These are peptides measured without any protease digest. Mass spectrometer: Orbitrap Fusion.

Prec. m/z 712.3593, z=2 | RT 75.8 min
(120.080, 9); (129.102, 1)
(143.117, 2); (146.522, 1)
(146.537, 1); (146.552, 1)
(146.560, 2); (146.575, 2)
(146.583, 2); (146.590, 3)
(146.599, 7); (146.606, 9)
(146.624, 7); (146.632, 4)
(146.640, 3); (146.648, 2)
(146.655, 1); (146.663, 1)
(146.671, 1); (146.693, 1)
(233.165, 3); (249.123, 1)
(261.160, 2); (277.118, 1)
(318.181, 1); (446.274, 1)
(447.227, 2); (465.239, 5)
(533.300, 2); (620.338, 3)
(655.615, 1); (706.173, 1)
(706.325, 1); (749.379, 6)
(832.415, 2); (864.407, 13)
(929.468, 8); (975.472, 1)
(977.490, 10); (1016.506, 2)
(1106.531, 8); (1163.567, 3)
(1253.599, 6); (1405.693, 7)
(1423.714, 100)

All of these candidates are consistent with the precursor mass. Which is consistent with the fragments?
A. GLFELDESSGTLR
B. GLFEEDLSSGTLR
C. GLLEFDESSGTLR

GLFELDESSGTLR, candidate A. Count of matched b and y ions: 10 for A, 8 for B and 6 for C.

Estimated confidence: 0.99
Explained peaks: 1423.714 -> parent, 864.407 -> y8, 977.490 -> y9, 120.080 -> immonium F, 1106.531 -> y10, 1253.599 -> y11, 749.379 -> y7, 620.338 -> y6, 447.227 -> b4, 533.300 -> y5, 143.117 -> a2, 318.181 -> b3, 446.274 -> y4